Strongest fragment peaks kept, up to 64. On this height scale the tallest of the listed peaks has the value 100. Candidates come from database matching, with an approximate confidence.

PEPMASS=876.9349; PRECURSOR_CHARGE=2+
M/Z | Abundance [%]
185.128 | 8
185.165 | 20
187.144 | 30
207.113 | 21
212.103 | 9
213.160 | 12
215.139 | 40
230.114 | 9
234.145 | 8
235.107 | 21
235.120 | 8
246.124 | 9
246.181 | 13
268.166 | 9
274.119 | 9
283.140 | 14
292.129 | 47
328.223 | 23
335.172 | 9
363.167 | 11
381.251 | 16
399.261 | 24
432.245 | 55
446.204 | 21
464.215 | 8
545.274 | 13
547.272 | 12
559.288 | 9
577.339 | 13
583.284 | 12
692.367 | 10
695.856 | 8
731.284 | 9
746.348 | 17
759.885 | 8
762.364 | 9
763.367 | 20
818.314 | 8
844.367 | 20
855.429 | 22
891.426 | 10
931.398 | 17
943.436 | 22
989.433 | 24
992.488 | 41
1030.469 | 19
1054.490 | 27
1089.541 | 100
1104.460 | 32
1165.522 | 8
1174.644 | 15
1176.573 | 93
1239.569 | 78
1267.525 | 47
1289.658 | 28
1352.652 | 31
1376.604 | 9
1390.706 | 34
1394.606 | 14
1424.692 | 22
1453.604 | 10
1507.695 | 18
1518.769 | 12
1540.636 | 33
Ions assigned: 246.18 y2 +VK, 577.34 y5 +SML, 692.37 y6 +D, 855.43 y7 +Y, 992.49 y8 +H, 1089.54 y9 +P, 545.27 y9++, 1176.57 y10 +S, 1289.66 y11 +I, 1390.71 y12 +T, 695.86 y12++, 1518.77 y14 +GA, 759.89 y14++, 235.11 b2 +YA, 292.13 b3 +G, 363.17 b4 +A, 464.22 b5 +T, 1394.61 b13, 1507.70 b14 +L, 274.12 b3-H2O, 446.20 b5-H2O, 559.29 b6-H2O, 1376.60 b13-H2O, 207.11 a2, 335.17 a4, 185.17 internal LV-CO, 187.14 internal TI-CO, 212.10 internal GAT-H2O, 213.16 internal LV, 215.14 internal TI, 230.11 internal GAT, 235.12 internal PH, 731.28 internal PHYDSM
Interpretation: YAGATISPHYDSMLVK
Confidence: 0.99
Modified residues: none
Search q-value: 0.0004
Protein: Pyruvate carboxylase 2 (PYC2, P32327)
Residues: 398-413
Peptide ends: one end was not made by the enzyme
Stretches of unproven order: Y1-A2, S12-M13, V15-K16

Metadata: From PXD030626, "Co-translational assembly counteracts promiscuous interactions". Organism of origin: Saccharomyces cerevisiae. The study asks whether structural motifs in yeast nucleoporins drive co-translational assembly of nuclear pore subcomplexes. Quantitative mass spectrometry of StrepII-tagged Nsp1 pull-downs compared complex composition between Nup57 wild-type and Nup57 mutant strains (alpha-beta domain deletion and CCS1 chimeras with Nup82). Recorded for this sample: material: affinity pull-down eluate. Protease: trypsin. Note that the instrument was Orbitrap Fusion Lumos. Processing: isotope clusters collapsed and converted to charge 1; other peaks left as measured.